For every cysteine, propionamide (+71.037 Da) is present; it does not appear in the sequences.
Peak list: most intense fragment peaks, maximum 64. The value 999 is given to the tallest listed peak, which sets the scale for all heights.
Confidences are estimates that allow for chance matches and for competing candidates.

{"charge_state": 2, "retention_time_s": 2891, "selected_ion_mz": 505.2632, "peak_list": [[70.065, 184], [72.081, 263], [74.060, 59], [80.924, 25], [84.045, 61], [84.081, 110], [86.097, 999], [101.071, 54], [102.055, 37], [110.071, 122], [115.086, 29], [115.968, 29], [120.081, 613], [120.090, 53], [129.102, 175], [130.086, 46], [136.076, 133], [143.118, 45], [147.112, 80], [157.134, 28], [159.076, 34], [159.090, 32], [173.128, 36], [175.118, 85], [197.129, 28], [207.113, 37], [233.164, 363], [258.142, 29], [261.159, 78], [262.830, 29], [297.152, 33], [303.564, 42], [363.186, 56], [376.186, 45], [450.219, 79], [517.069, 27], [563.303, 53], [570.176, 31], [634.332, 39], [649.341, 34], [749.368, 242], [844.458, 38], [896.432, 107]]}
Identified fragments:
mz,ion
147.112,y1 +K
363.186,y3 +SE
450.219,y4 +S
563.303,y5 +L
634.332,y6 +A
749.368,y7 +D
896.432,y8 +F
261.159,b2 +LF
376.186,b3 +D
129.102,y1-H2O
130.086,y1-NH3
258.142,y2-H2O
233.164,a2
84.045,imm. E-H2O
84.081,imm. K-NH3
86.097,imm. L/I
102.055,imm. E
120.081,imm. F
Sequences that fit: {"LFDALSSEK": "confident"}
Chemical formula: C45H72N10O16 | Mass error: -0.9 ppm | Share of listed intensity explained: 68% | Backbone bonds with an ion: 7 of 8 | Protein match: MTOR associated protein, eak-7 homolog (MEAK7, F1MTK2) | Stretches of unproven order: S7-E8

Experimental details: Origin (species): Bos taurus. The sample was digested using trypsin. Analysis was carried out on Q Exactive HF.